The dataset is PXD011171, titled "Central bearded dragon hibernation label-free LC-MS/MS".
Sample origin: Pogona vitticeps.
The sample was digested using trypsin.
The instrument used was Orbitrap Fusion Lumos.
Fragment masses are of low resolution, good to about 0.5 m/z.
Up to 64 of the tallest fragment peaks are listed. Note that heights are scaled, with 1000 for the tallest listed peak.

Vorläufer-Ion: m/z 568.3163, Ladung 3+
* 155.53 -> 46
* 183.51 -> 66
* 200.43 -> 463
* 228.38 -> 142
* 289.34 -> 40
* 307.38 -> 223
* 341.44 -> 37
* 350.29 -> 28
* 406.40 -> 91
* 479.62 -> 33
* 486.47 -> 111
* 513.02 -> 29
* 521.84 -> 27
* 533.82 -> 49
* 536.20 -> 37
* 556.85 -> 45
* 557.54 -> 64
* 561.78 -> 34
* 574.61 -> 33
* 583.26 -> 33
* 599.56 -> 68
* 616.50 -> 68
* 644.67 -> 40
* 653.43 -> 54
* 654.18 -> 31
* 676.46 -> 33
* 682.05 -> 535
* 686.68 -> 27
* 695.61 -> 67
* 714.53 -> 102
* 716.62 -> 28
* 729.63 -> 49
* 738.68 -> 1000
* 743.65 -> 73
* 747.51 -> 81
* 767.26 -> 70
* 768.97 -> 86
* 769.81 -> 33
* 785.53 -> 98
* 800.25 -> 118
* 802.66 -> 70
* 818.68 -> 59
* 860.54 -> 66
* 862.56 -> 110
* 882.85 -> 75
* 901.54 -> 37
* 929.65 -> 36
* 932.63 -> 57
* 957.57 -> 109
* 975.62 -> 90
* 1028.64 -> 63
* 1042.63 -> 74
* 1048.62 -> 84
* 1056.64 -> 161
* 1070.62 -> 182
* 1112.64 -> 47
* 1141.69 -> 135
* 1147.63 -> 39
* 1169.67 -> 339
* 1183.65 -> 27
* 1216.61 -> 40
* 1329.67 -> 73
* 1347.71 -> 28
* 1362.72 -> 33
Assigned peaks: [(307.38, "y2"), (406.40, "y3"), (616.50, "y5"), (901.54, "y7"), (1048.62, "y8"), (574.61, "y9^2"), (682.05, "y12^2"), (738.68, "y13^2"), (228.38, "b2"), (341.44, "b3"), (802.66, "b8"), (289.34, "y2-H2O"), (599.56, "y5-NH3"), (200.43, "a2")]
Candidates, best first:
#1 NILGGTVFREPIVC[Carbamidomethyl]K | 99%
Share of listed intensity explained: 46%
Cleavages seen: 8 of 14
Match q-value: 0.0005
Organism: Pogona vitticeps
Observed mass: 1701.927 Da
Stretches of unproven order: N1-I2, G4-T6, R9-E10, P11-I12, C14-K15